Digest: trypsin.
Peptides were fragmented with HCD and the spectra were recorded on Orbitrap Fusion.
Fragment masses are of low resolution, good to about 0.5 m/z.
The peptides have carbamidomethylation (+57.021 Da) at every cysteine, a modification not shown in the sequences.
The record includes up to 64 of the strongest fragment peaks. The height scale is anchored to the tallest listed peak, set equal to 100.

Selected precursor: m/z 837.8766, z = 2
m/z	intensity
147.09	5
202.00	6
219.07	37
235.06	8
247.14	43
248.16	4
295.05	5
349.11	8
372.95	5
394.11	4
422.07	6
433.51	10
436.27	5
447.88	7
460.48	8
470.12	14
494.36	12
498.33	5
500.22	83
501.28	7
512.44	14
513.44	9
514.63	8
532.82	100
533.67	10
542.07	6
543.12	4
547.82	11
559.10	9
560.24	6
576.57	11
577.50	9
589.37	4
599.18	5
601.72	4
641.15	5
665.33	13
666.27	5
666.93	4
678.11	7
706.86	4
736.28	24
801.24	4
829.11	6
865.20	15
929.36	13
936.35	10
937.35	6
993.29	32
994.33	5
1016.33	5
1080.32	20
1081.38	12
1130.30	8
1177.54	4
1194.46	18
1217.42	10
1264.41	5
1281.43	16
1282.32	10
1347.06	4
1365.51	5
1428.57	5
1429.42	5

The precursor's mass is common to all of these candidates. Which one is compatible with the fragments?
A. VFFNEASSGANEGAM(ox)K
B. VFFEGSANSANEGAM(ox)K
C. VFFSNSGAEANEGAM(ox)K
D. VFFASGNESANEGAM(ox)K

Choice C (VFFSNSGAEANEGAM(ox)K). b and y ions that find a matching peak: 9 for A, 13 for B, 15 for C and 10 for D.

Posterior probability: 99%
Marked peaks: y1 (147.09); a2 (219.07); b2 (247.14); b3 (394.11); y4 (422.07); y8^2 (433.51); y13^2 (641.15); y6 or b6-17 (665.33); y7 (736.28); y8 (865.20); y9 (936.35); y9 13C (937.35); y10 (993.29); y10 13C (994.33); y11 (1080.32); y11 13C (1081.38); y12 (1194.46); y13-17 (1264.41); y13 (1281.43); y13 13C (1282.32); y14 (1428.57); y14 13C (1429.42)